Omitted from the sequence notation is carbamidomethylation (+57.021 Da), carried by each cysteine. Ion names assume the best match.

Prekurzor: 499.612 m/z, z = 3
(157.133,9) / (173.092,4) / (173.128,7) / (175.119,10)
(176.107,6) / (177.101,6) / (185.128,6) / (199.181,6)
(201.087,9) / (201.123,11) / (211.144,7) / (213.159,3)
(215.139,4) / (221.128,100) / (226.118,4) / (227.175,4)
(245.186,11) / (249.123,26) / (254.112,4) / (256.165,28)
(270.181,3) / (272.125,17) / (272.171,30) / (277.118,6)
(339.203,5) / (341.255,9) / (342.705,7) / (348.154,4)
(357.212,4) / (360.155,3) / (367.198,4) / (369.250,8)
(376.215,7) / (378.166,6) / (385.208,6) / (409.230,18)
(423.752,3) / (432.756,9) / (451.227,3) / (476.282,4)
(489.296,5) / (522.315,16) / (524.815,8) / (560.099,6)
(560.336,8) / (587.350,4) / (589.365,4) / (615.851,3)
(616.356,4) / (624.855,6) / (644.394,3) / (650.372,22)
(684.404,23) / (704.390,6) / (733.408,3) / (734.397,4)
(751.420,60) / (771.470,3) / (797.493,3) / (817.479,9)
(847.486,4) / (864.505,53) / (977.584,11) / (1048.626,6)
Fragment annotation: 175.119 [y1 +R]; 272.171 [y2 +P]; 409.230 [y3 +H]; 522.315 [y4 +L]; 650.372 [y5 +Q]; 751.420 [y6 +T]; 376.215 [y6++]; 864.505 [y7 +L]; 432.756 [y7++]; 977.584 [y8 +I]; 489.296 [y8++]; 1048.626 [y9 +A]; 524.815 [y9++]; 560.336 [y10++ +A]; 624.855 [y11++ +E]; 249.123 [b2 +TF]; 378.166 [b3 +E]; 733.408 [y6-H2O]; 734.397 [y6-NH3]; 423.752 [y7-H2O++]; 615.851 [y11-H2O++]; 360.155 [b3-H2O]; 221.128 [a2]; 157.133 [AI-CO internal]; 173.092 [EA-CO internal]; 185.128 [AI internal]; 199.181 [IL-CO internal]; 201.087 [EA internal]; 215.139 [LT internal]; 227.175 [IL internal]; 254.112 [EAA-H2O internal]; 256.165 [AAI internal]; 272.125 [EAA internal]; 277.118 [FE internal]; 348.154 [FEA internal]; 369.250 [AAIL internal]; 385.208 [EAAI internal]; 616.356 [y11-H2O++ M+1]
Top candidate: TFEAAILTQLHPR - 99%
Mods: none
Share of listed intensity explained: 77%
Neutral mass: 1495.814 Da
Stretches of unproven order: T1-F2

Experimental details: The analysed material came from Homo sapiens. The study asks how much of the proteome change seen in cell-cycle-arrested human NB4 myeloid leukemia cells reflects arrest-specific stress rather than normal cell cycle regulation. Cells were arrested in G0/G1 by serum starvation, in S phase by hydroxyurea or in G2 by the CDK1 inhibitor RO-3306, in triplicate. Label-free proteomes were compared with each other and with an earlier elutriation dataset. Conditions of this sample: strain: NB4; material: cells; medium: RPMI-1640; method: label-free nanoLC-MS/MS, Q Exactive, Top10 HCD. Fragmentation used: HCD.